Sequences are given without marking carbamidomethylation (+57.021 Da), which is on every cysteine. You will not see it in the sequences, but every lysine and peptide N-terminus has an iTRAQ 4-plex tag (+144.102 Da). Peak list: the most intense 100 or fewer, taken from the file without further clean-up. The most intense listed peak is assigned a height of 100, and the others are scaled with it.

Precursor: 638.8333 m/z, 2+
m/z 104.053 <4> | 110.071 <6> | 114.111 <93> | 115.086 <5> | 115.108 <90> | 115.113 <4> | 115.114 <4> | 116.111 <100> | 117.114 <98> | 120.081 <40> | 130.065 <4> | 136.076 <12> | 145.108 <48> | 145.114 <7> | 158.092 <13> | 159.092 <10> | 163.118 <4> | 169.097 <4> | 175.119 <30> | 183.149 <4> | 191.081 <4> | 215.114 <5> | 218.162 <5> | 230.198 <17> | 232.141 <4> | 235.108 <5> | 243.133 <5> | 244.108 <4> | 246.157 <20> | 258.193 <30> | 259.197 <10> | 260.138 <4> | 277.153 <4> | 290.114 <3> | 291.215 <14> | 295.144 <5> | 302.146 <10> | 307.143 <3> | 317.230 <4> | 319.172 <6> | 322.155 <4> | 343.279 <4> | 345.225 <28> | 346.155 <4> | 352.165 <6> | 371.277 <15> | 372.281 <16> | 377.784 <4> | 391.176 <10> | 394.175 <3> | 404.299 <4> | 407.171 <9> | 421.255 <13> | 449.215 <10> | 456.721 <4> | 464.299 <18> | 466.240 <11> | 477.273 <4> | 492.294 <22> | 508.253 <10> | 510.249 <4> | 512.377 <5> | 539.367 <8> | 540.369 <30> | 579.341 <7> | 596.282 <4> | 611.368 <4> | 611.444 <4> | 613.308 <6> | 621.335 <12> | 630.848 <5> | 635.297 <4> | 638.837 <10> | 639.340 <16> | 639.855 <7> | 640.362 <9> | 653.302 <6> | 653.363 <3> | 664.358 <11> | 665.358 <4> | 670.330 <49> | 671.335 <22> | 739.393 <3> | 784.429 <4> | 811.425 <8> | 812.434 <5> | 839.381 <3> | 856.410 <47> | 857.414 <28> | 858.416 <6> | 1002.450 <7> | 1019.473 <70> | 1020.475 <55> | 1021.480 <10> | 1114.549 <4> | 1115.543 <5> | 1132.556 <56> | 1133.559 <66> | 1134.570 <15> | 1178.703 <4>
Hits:
- LYWGFFSGR, 99%
Calculated monoisotopic mass: 1275.6522 Da
Backbone bonds with an ion: 8 of 8
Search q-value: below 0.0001
Taxon: Mus musculus
Precursor neutral mass: 1275.652 Da
Peak identities:
- 114.111: tag reporter
- 115.108: tag reporter
- 115.113: tag reporter
- 115.114: tag reporter
- 116.111: tag reporter
- 117.114: tag reporter
- 120.081: Imm-F
- 136.076: Imm-Y
- 145.108: cleaved tag
- 158.092: y1-NH3
- 159.092: Imm-W
- 175.119: y1
- 215.114: y2-NH3
- 230.198: a1
- 232.141: y2
- 235.108: internal FS
- 244.108: internal WG
- 258.193: b1
- 259.197: b1 isotope
- 295.144: internal FF
- 302.146: y3-NH3
- 319.172: y3
- 352.165: internal GFF
- 391.176: internal WGF
- 407.171: internal YWG
- 421.255: b2
- 449.215: y4-NH3
- 466.240: y4
- 579.341: a3
- 596.282: y5-NH3
- 613.308: y5
- 638.837: prec++
- 653.302: y6-NH3
- 664.358: b4
- 665.358: b4 isotope
- 670.330: y6
- 671.335: y6 isotope
- 811.425: b5
- 812.434: b5 isotope
- 839.381: y7-NH3
- 856.410: y7
- 857.414: y7 isotope
- 858.416: y7 2nd isotope
- 1002.450: y8-NH3
- 1019.473: y8
- 1020.475: y8 isotope
- 1021.480: y8 2nd isotope

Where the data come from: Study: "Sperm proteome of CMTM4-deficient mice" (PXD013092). The sample originates from Mus musculus. Sample details: material: sperm; itraq mix: Cmtm4 knockout and wild type. Proteins were cut into peptides with trypsin. Acquisition instrument: Q Exactive.